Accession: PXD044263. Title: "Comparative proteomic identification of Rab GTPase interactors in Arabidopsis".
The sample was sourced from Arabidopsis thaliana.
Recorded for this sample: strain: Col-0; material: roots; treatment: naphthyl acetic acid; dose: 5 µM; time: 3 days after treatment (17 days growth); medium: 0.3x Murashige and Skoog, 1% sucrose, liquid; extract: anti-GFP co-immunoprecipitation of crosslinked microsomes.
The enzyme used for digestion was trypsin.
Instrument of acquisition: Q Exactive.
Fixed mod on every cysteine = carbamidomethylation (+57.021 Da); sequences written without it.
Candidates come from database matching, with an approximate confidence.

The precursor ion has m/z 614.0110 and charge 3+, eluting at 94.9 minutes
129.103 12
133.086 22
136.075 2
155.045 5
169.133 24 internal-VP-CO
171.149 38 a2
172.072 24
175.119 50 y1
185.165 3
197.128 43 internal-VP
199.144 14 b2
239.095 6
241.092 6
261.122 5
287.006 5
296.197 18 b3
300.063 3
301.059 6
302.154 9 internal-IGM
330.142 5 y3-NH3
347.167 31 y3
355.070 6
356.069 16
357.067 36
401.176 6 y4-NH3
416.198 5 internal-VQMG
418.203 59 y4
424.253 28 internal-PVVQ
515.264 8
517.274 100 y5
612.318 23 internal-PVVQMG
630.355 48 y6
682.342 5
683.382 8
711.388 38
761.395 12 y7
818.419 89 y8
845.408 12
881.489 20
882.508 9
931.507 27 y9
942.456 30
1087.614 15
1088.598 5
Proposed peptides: {"VVPVVQMGVIGMIVAGDR": "99%"}
Molecular formula: C81H142N22O22S2; Explained intensity: 67%; Cleavages seen: 10 of 17; Observed mass: 1839.011 Da; Order not fixed by the main ion series: V4-V9, G16-D17